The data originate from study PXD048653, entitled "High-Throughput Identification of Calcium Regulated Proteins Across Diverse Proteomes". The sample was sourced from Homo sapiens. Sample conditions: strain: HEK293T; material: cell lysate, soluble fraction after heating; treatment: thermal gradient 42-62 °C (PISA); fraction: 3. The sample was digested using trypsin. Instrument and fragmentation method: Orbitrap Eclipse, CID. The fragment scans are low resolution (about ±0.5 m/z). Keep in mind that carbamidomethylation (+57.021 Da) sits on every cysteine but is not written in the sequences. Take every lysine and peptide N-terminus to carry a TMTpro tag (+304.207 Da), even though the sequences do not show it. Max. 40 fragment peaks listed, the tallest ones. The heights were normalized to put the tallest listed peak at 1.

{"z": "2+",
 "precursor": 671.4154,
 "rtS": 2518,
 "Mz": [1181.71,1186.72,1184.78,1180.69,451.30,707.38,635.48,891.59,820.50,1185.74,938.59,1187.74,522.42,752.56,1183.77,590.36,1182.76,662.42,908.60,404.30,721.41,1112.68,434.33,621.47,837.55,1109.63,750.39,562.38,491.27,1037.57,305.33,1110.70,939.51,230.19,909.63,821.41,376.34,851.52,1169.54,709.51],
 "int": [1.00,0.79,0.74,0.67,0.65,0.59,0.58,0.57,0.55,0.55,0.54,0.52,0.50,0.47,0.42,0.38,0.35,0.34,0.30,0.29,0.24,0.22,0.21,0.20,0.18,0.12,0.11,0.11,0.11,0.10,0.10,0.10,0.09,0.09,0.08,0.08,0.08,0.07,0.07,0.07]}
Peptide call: VTSDLAK 99%
Mods: only the fixed ones
Molecular formula: C47[13C]14H106N10[15N]4O18
Calculated mass: 1340.8161 Da
Cleavages seen: 6 of 6
Protein match: Histone-lysine N-methyltransferase EHMT2 (EHMT2, Q96KQ7)
Protein's organism: Homo sapiens
Peak labels: a1 at 376.34; b1 at 404.30; y1-NH3 at 434.33; y1 at 451.30; y2 at 522.42; y3 at 635.48; parent-H2O++ at 662.42; b4 at 707.38; y4 at 750.39; b5 at 820.50; b5 M+1 at 821.41; y5 at 837.55; b6 at 891.59; y6 at 938.59; y6 M+1 at 939.51